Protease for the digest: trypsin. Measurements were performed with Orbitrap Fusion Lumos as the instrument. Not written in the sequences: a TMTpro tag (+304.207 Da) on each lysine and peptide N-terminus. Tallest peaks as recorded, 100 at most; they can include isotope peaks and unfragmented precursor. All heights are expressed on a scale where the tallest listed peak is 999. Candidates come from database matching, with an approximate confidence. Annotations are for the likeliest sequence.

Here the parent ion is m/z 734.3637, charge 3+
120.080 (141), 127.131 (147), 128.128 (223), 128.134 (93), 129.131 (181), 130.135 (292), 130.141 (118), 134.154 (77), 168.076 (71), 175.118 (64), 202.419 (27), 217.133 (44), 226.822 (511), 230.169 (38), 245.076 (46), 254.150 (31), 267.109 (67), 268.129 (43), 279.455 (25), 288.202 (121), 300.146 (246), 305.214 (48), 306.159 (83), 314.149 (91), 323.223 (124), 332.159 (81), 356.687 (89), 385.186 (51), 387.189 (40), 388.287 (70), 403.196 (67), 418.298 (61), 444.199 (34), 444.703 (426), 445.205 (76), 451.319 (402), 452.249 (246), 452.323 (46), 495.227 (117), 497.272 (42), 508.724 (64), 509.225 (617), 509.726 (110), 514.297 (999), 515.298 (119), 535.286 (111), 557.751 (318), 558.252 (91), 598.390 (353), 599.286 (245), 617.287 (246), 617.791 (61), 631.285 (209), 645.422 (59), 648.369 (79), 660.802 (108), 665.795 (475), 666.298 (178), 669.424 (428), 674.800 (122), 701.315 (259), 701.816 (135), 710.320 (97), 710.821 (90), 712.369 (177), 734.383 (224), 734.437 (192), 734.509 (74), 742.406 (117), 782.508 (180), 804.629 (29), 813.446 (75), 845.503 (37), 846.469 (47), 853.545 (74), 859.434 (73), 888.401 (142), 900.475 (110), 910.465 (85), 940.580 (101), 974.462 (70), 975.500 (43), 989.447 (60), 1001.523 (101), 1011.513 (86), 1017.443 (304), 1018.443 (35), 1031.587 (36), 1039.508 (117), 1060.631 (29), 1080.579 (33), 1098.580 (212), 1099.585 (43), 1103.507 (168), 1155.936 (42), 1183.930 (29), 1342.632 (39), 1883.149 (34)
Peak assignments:
175.118  y1 +R
288.202  y2 +L
514.297  y4 +PE
742.406  y6 +LD
813.446  y7 +A
900.475  y8 +S
1001.523  y9 +T
1098.580  y10 +P
452.249  b1 +M[Oxidation]
599.286  b2 +M[Oxidation]
712.369  b3 +L
859.434  b4 +F
974.462  b5 +D
1103.507  b6 +E
497.272  y4-NH3
306.159  y5-H2O++
535.286  b2-CH4SO
648.369  b3-CH4SO
910.465  b5-CH4SO
1039.508  b6-CH4SO
387.189  int SALD
120.080  F immonium
305.214  cleaved tag
127.131  reporter ion
128.128  reporter ion
128.134  reporter ion
129.131  reporter ion
130.135  reporter ion
130.141  reporter ion
134.154  reporter ion
515.298  y4 iso1
1099.585  y10 iso1
Possible identities:
- M[Oxidation]M[Oxidation]LFDEPTSALDPELR, probability 99%
PTMs: oxidation on M1 and oxidation on M2
Elemental formula: C89[13C]7H154N20[15N]2O32S2
Explained intensity: 35%
Bond coverage: 13 of 15
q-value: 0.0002
Order not shown by the fragments: L11-D12, P13-E14